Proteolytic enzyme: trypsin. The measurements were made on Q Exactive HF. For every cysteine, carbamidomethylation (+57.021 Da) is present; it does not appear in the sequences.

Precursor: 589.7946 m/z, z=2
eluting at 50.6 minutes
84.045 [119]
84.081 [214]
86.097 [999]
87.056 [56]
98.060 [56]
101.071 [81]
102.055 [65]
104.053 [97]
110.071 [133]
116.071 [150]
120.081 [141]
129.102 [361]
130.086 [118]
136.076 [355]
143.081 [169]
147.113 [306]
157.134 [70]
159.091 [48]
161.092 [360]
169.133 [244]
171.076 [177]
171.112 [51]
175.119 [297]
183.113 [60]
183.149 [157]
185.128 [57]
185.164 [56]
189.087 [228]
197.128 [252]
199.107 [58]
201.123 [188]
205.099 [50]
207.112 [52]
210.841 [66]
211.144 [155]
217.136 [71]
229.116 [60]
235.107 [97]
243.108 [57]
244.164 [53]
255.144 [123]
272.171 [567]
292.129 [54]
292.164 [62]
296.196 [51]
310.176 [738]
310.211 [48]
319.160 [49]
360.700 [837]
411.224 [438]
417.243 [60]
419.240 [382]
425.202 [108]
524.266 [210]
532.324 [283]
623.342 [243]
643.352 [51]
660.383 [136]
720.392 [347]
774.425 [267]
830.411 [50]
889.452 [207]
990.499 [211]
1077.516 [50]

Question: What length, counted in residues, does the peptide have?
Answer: Its length is 10 residues.

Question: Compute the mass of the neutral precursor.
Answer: 1177.575 Da [(m/z − 1.00728) × 2].

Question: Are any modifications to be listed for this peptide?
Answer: No.

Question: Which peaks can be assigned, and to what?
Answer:
175.119,y1 +R
272.171,y2 +P
419.240,y3 +F
532.324,y4 +L
660.383,y5 +Q
774.425,y6 +N
889.452,y7 +D
990.499,y8 +T
189.087,b2 +TS
255.144,y2-NH3
643.352,y5-NH3
171.076,b2-H2O
161.092,a2
84.045,immonium Q-NH3
86.097,immonium L/I
87.056,immonium N
101.071,immonium Q
120.081,immonium F

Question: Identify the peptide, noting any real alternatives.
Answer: TSTDNQLFPR
Probability: 99%

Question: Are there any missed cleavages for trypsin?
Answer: There are none.

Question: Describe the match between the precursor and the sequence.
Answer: The m/z calculates to 589.7937, so the error is +1.6 ppm.

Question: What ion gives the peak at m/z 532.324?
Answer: m/z 532.324 represents y4, namely the last 4 residues (LFPR), charge 1+.

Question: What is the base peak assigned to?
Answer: Peak at m/z 86.097, assigned immonium L/I: the immonium ion of leucine or isoleucine.